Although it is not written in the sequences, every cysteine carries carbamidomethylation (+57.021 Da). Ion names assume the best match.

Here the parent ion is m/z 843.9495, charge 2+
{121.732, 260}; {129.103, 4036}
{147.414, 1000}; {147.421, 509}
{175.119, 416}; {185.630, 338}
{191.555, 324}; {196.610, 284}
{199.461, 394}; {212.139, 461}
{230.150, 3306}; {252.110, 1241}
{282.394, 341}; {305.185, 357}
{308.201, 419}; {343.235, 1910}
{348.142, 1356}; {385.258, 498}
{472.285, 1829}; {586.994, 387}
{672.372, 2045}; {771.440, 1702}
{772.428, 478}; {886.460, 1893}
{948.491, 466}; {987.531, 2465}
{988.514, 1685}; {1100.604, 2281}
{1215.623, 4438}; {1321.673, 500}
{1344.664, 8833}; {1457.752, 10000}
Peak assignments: y1 +R 175.119, y3 +PL 385.258, y6 +AES 672.372, y7 +V 771.440, y8 +D 886.460, y10 +LT 1100.604, y12 +ED 1344.664, y13 +I 1457.752, b2 +TK 230.150, b3 +I 343.235, b4 +E 472.285, b11 1215.623, b2-H2O 212.139
Likeliest peptide: TKIEDLTDVAESPLR
Confidence in the match: 99%
Other contenders: none in contention
PTMs: none | Chemical formula: C72H123N19O27 | Precursor error: +0.5 ppm | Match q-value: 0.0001 | Precursor neutral mass: 1685.884 Da

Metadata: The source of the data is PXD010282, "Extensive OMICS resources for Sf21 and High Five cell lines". Species listed for the study: Spodoptera frugiperda and Trichoplusia ni. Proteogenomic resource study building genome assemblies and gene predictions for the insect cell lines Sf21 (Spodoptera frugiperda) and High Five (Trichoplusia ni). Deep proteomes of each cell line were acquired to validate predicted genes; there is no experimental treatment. Sample details: strain: High Five; material: cells; extract: tryptic peptides, high pH reversed-phase prefractionated; method: MaxQuant Andromeda peak list, HCD FTMS. The protease used was trypsin. Fragments with a clear isotope pattern were recalculated as singly charged ions.